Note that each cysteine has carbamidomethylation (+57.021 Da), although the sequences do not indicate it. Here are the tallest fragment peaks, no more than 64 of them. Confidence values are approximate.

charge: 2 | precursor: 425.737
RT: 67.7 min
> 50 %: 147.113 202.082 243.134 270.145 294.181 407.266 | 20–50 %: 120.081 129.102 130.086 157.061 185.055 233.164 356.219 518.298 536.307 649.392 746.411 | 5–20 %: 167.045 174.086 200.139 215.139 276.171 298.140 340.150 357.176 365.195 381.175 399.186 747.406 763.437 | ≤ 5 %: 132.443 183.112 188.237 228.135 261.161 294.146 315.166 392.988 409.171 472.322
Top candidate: SNLELFK
Match probability: 99%
Calculated monoisotopic mass: 849.4596 Da
Matched intensity: 80%
Backbone bonds with an ion: 6 of 6
Taxon: Homo sapiens
Measured neutral mass: 849.459 Da
Marked peaks: 294.181 [y2], 147.113 [y1], 243.134 [int. LE], 407.266 [y3], 202.082 [b2], 649.392 [y5], 129.102 [y1-H2O], 536.307 [y4], 130.086 [y1-NH3], 120.081 [Imm-F], 185.055 [b2-NH3], 518.298 [y4-H2O], 356.219 [int. LEL], 746.411 [y6-NH3], 233.164 [int. LF-CO], 215.139 [int. LE-CO], 276.171 [y2-H2O], 174.086 [a2], 200.139 [int. NL-CO], 298.140 [b3-NH3], 357.176 [int. NLE], 763.437 [y6], 228.135 [int. NL], 315.166 [b3], 261.161 [int. LF]

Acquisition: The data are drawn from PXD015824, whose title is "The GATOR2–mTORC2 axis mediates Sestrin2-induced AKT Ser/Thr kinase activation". Sampled organism(s): Homo sapiens. Sample conditions: strain: HepG2; material: cell lysate; extract: anti-Flag pull-down; time: 24 h after adenovirus. Proteolysis was carried out with trypsin. Setup: Orbitrap Fusion, HCD.